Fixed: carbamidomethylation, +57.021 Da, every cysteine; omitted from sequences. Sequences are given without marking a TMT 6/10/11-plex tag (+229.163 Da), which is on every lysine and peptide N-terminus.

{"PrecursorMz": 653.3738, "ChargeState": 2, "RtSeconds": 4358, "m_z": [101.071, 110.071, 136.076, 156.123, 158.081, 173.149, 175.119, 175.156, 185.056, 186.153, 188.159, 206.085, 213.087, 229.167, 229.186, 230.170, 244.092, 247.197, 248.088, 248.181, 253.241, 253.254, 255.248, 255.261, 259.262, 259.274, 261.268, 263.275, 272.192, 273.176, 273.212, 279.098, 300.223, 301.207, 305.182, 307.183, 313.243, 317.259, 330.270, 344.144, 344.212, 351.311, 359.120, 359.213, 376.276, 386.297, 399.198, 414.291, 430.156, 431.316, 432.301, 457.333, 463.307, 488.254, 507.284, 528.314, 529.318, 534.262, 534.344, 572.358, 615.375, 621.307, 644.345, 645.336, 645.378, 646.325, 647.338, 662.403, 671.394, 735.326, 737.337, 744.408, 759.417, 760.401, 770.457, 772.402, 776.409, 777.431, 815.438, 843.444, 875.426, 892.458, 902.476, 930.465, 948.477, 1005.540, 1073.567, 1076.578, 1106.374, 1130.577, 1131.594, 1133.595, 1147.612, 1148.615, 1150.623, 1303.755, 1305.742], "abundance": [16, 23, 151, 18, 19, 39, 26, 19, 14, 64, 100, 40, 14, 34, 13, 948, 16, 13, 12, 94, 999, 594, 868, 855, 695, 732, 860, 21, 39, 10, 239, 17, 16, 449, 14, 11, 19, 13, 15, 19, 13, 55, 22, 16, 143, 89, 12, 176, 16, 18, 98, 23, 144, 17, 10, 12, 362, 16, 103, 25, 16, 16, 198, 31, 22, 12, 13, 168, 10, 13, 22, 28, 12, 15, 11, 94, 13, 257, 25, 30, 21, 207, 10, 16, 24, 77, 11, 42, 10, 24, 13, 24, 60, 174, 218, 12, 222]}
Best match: ALN(+0.98)DQASK
How sure: almost certain, 99%
Mods: deamidation on N3
Theoretical neutral mass: 1304.7342 Da
Bonds covered: 7 of 7
Order not fixed by the main ion series: none
Matched peaks: {"101.071": "imm Q", "230.170": "tag ion", "273.212": "a1", "301.207": "b1", "344.144": "int LN(+0.98)D", "359.120": "int N(+0.98)DQ", "376.276": "y1", "386.297": "a2", "414.291": "b2", "430.156": "int N(+0.98)DQA", "463.307": "y2", "529.318": "b3", "534.344": "y3", "644.345": "b4", "645.378": "y4-NH3", "662.403": "y4", "744.408": "a5", "759.417": "y5-H2O", "760.401": "y5-NH3", "772.402": "b5", "777.431": "y5", "843.444": "b6", "875.426": "y6-NH3", "892.458": "y6", "902.476": "a7", "930.465": "b7", "1005.540": "y7", "1305.742": "precursor"}

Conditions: Species sampled: Mytilus galloprovincialis. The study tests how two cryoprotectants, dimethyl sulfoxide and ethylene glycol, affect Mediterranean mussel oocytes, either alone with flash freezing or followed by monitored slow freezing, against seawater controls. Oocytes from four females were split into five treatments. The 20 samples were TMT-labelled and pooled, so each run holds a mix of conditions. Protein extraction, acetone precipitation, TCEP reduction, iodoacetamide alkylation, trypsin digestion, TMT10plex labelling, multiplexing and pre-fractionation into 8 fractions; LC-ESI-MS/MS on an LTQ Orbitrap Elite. Recorded for this sample: material: oocytes; multiplexed conditions: seawater control, DMSO 1.5 M, ethylene glycol 1.5 M, each cryoprotectant with flash freezing or monitored slow freezing; fraction: 3. Enzyme used for proteolysis: trypsin. The mass spectrometer used for acquisition was LTQ Orbitrap Elite.